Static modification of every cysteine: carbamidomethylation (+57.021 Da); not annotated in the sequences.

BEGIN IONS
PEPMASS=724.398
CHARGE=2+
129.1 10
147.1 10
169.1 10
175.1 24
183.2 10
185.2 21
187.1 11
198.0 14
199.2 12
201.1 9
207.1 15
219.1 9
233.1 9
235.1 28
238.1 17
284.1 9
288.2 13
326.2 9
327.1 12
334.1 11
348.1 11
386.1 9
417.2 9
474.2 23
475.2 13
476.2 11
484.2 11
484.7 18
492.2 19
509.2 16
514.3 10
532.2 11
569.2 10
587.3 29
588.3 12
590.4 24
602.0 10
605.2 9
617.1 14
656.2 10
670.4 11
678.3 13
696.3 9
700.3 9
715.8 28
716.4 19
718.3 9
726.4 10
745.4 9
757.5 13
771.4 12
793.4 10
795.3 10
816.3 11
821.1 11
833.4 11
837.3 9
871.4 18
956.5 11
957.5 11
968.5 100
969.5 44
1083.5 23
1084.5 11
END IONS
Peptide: RYGDVLEVIVER [90%]
Monoisotopic mass: 1446.7831 Da | Intensity explained: 11% | Bonds covered: 3 of 11 | Observed mass: 1446.781 Da | Residues whose order the peaks leave open: R1-D4, V5-E7, V8-E11
Assignments: a1 = 129.1, y1 = 175.1, b4-H2O = 474.2, b4 = 492.2, y6-H2O = 726.4, b7 = 833.4, y8 = 956.5

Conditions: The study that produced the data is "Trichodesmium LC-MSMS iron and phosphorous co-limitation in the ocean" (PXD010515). The sample analysed here came from Trichodesmium erythraeum IMS101. Sample conditions: strain: IMS101. Proteolysis was carried out with trypsin. Instrument: Orbitrap Fusion. Fragment m/z values are accurate only to about 0.5.